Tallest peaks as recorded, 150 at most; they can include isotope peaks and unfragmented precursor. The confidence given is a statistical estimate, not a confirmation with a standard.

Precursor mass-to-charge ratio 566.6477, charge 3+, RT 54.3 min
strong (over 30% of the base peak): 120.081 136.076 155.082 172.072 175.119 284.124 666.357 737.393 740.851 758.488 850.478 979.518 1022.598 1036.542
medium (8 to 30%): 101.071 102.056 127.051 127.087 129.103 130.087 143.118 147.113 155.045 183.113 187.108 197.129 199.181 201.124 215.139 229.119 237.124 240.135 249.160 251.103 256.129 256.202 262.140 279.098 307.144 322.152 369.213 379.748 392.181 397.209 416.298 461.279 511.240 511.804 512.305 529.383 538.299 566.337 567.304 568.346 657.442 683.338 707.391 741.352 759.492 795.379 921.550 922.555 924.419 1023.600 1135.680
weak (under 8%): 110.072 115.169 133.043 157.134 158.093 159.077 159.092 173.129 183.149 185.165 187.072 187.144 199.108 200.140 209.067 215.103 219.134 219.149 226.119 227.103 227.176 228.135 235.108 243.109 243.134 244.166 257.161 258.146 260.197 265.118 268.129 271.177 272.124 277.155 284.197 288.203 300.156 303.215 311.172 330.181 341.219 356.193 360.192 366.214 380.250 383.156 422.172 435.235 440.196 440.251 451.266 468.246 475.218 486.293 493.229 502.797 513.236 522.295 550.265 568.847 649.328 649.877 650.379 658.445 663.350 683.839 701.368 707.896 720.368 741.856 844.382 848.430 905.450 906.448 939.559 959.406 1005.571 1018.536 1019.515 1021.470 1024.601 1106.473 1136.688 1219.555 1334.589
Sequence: GNIDYITYTQILKR
Chance of being right: 99%
Chemical formula: C77H124N20O23
Calculated mass: 1696.9148 Da
Explained intensity: 28%
Precursor neutral mass: 1696.921 Da
Labelled peaks: imm Q (101.07), imm Y (136.08), b2-NH3 (155.05), y1-NH3 (158.09), b2 (172.07), y1 (175.12), y3-NH3^2 (200.14), a3 (257.16), b3-NH3 (268.13), y2 (303.22), y6^2 (379.75), y6^2 isotope (380.25), b4-NH3 (383.16), internal-IDY (392.18), y3 (416.30), y7^2 (461.28), internal-DYIT (493.23), y8-H2O^2 (502.80), y8^2 (511.80), y8^2 isotope (512.31), y4 (529.38), y9^2 (568.35), y9^2 isotope (568.85), y10^2 (649.88), y10^2 isotope (650.38), y5 (657.44), y5 isotope (658.45), y11^2 (707.39), y11^2 isotope (707.90), y6 (758.49), y6 isotope (759.49), y7 (921.55), y7 isotope (922.56), y8-NH3 (1005.57), y8 (1022.60), y8 isotope (1023.60), y8 2nd isotope (1024.60), y9 (1135.68), y9 isotope (1136.69)

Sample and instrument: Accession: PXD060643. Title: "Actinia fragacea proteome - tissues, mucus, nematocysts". Sampled organism(s): Actinia fragacea. Conditions of this sample: extract: SDT buffer protein extract, trypsin digest. Protein cleavage by trypsin. Setup: Q Exactive HF, HCD.